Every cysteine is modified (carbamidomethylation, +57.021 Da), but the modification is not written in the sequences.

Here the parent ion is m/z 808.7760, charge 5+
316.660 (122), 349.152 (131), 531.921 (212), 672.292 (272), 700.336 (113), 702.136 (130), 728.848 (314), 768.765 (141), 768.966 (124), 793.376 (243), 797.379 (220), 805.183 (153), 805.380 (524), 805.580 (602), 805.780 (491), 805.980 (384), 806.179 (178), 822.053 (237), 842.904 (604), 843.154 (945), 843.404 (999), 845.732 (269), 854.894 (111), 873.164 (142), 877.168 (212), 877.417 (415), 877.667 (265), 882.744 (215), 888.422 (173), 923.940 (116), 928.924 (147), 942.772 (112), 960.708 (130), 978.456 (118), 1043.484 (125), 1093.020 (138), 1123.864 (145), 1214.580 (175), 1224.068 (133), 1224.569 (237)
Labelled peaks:
316.660 → y5++
700.336 → y12++
728.848 → y13++ +G
797.379 → y14++ +H
531.921 → y14+++
854.894 → y15++ +D
822.053 → y22+++
845.732 → y23+++ +A
888.422 → y24+++ +Q
942.772 → y25+++ +Y
349.152 → b3+ +SNF
672.292 → b5+ +WH
1214.580 → b10+
1043.484 → b18++
1093.020 → b19++ +V
1224.068 → b21++ +FD
805.183 → precursor-H2O^5
805.380 → precursor-NH3^5
805.580 → precursor-NH3^5 iso1
805.780 → precursor-NH3^5 iso2
805.980 → precursor-NH3^5 iso3
1224.569 → b21++ iso1
Best candidate: SNFWHPFGQLYQASHDAVVFDHGSGVYVFDEDGRR
P(correct): 0.90
Not ruled out: none close
Modified residues: none
Elemental formula: C184H251N51O54
Cleavages seen: 13 of 34
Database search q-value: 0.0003
From protein: L-lysine--8-amino-7-oxononanoate transaminase (bioK2, A0A0D8FS89)
Organism: Ferrimicrobium acidiphilum

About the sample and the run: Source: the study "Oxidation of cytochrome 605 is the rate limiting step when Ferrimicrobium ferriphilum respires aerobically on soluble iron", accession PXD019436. Species sampled: Ferrimicrobium acidiphilum DSM 19497. Conditions of this sample: strain: DSM 19497; material: cells. Proteins were subjected to digestion with trypsin. MS instrument: Orbitrap Fusion | fragmentation: HCD.